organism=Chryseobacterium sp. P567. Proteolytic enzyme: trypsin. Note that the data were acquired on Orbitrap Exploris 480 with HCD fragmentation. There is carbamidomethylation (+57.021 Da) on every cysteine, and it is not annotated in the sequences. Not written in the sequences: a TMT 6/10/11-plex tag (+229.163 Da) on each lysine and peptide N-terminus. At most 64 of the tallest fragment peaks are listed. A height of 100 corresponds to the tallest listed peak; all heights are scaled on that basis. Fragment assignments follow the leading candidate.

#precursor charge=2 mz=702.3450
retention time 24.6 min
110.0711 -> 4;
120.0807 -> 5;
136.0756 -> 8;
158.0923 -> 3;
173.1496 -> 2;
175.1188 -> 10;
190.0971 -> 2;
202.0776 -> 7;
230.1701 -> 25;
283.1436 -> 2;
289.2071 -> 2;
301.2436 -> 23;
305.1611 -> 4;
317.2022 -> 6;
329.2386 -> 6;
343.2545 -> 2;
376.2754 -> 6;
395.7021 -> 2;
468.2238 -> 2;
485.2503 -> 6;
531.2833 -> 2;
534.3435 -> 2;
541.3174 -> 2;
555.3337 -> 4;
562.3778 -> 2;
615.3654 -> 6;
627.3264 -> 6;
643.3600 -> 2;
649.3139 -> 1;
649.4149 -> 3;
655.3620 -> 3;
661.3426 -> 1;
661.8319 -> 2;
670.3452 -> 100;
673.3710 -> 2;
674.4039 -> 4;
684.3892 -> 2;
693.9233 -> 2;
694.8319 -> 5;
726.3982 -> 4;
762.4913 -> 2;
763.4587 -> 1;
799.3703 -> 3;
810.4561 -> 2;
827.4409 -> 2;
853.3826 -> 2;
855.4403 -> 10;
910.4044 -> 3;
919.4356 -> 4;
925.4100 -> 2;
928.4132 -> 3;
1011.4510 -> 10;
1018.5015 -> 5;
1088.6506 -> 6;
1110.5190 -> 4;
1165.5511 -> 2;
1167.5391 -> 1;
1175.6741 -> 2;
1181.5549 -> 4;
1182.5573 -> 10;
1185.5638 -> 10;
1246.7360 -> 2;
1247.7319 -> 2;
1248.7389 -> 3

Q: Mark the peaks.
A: y(1) +R 175.12 | y(3) +YF 485.25 | y(6) +NAE 799.37 | y(7) +E 928.41 | b(1) +V 329.24 | b(6) 919.44 | y(1)-NH3 158.09 | y(2)-NH3 305.16 | y(3)-NH3 468.22 | y(7)-H2O 910.40 | y(8)-CH4SO 1011.45 | b(3)-CH4SO 541.32 | b(4)-CH4SO 655.36 | b(5)-CH4SO 726.40 | b(6)-CH4SO 855.44 | b(7)-CH4SO 1018.50 | a(1) 301.24 | precursor-CH4SO^2+ 670.35 | immonium F 120.08 | immonium Y 136.08 | whole tag 230.17

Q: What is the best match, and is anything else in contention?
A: VM(ox)ENAEYFR - very strong

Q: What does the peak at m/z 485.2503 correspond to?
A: The annotation at m/z 485.2503 is y(3), which stands for the last 3 residues (YFR), charge 1+.

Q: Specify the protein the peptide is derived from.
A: 2-amino-3-ketobutyrate coenzyme A ligase (kbl, A0A0N1KTB3, Chryseobacterium indologenes), residues 302 to 310; the same sequence is also encoded elsewhere (other genes: 1).

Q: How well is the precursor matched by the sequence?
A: From the calculated m/z, 702.3450, an error of 0.0 ppm follows.

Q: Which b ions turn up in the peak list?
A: b1 and b6.